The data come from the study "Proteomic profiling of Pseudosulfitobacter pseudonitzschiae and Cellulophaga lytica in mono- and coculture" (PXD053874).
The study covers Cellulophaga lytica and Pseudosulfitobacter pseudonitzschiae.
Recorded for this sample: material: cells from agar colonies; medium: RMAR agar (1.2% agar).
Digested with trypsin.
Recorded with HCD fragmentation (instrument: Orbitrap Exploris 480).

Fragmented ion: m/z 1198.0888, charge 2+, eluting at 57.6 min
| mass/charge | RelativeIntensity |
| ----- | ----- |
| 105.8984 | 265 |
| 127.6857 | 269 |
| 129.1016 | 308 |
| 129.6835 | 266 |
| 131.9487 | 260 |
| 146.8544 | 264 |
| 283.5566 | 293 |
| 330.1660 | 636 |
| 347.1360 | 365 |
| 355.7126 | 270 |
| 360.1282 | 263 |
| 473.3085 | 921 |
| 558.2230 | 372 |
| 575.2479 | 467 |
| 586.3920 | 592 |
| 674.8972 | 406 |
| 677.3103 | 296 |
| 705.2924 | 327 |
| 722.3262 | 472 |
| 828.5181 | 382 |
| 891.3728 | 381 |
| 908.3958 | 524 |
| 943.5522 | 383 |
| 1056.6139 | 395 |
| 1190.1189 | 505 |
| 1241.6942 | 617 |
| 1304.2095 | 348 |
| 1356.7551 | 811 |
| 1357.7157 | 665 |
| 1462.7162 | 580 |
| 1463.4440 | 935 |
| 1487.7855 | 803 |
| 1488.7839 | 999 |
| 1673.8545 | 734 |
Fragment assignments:
- y4, 473.3085
- y5, 586.3920
- y7, 828.5181
- y8, 943.5522
- y11, 1241.6942
- y13, 1487.7855
- y14, 1673.8545
- b3, 330.1660
- b5, 575.2479
- b6, 722.3262
- b7, 908.3958
- y1-18, 129.1016
- b5-17, 558.2230
- b6-17, 705.2924
- b7-17, 891.3728
- TMN internal, 347.1360
- y13 isotope, 1488.7839
Possible identities:
  LDTMNFWMDNALDELLNVIK - 0.99
PTMs: none
Elemental formula: C107H167N25O33S2
Monoisotopic mass: 2394.1600 Da
Precursor mass error: +1.3 ppm
Protein match: PfkB domain protein (Celly_1249, F0RGP8)
Cleavage: one end was not made by the enzyme